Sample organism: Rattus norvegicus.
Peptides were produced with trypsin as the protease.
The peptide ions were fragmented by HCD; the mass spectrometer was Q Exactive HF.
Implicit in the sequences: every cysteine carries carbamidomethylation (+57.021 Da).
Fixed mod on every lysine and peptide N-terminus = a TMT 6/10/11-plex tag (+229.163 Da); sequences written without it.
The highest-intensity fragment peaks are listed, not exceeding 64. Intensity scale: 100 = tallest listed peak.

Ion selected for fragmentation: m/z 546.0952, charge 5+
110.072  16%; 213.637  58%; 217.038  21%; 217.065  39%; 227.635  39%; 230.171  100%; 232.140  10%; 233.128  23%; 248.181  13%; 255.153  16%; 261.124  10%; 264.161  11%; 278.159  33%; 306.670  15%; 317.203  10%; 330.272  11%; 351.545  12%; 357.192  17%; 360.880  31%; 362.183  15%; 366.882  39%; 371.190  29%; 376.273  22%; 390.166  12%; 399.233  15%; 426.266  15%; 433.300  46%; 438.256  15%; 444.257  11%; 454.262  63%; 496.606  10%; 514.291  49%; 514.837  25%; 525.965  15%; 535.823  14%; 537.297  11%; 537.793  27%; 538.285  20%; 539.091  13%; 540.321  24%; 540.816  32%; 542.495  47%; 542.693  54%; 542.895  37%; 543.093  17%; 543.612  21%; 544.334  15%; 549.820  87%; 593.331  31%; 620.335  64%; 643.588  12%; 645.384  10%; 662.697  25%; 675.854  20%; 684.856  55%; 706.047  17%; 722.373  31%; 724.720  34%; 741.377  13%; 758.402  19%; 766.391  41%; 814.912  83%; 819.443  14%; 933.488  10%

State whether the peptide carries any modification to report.
No, none.

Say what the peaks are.
376.273  y1
433.300  y2
593.331  y3
722.373  y4
540.321  y5++
620.335  y6++
684.856  y7++
766.391  y8++
814.912  y9++
543.612  y9+++
662.697  y10+++
724.720  y12+++
758.402  y13+++
317.203  b1
454.262  b2
227.635  b2++
278.159  b3++
306.670  b4++
741.377  b5
371.190  b5++
549.820  b6++
366.882  b6+++
399.233  b7+++
496.606  b9+++
675.854  y7-H2O++
537.297  b3-H2O
362.183  b5-H2O++
540.816  b6-H2O++
426.266  a2
542.495  precursor-H2O^5
542.693  precursor-NH3^5
233.128  int PY-CO
261.124  int PY
390.166  int PYE
544.334  int GEK
110.072  imm H
230.171  cleaved tag
542.895  precursor-NH3^5 13C
543.093  precursor-NH3^5 13C2

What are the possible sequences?
1) SHTGEKPYECKECGK (99%)

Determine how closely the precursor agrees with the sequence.
Error in ppm: +2.1 (calculated m/z 546.0941).

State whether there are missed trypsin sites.
1: after K11.

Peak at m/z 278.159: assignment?
Ion: b3++. m/z: 278.159. Corresponds to the first 3 residues (SHT), charge 2+.